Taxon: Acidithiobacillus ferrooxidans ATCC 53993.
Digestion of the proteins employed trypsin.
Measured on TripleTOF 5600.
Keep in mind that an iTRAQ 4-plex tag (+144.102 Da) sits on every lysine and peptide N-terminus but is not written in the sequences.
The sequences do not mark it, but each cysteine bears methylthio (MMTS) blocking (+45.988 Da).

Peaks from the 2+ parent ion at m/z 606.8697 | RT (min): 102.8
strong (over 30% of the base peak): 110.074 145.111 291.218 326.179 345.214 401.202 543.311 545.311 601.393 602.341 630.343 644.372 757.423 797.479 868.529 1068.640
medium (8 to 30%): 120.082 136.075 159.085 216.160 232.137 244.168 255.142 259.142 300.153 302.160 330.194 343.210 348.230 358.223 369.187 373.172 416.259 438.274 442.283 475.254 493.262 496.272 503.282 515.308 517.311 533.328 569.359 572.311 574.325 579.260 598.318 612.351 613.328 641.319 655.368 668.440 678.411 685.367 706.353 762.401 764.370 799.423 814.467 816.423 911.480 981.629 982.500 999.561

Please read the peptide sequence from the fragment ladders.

With a charge of 2+, the precursor at m/z 606.8697 amounts to 1211.725 Da as a neutral molecule.

y series from the C-terminal end, starting value H2O + H+ (19.018):
y? 343.210: +324.192 = a stretch that the mass alone does not identify
y? 668.440: +325.230 = a stretch that the mass alone does not identify
y? 797.479: +129.039 = E
y? 868.529: +71.050 = A
y? 981.629: +113.100 = L/I
From the end of the y ladder to the whole peptide (MH+): 231.10 = S with the terminal +144.10

b series (read from the N-terminus; start 1.007, a proton):
b1 232.137: +231.130 = S with the terminal +144.10
b3 416.259: +184.122 = a gap consistent with A + L/I
b4 545.311: +129.052 = E
b5 644.372: +99.061 = V

The complement of y 343.210 lies 226.16 from b 644.372: perhaps L/I + L/I

Sequence with mass gaps: SLAEV(226.16 Da)(324.192 Da). Each L may be isoleucine.

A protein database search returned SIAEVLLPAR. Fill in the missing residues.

226.16: LL, 226.168 by calculation
324.192: PAR, 324.191 by calculation
Calculated mass 1211.736 Da; observed 1211.725 Da.

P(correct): 0.99
Peaks accounted for: {"343.210": "y3", "668.440": "y6", "797.479": "y7", "868.529": "y8", "981.629": "y9", "232.137": "b1", "416.259": "b3", "545.311": "b4", "644.372": "b5", "326.179": "y3-NH3", "517.311": "a4", "145.111": "tag ion"}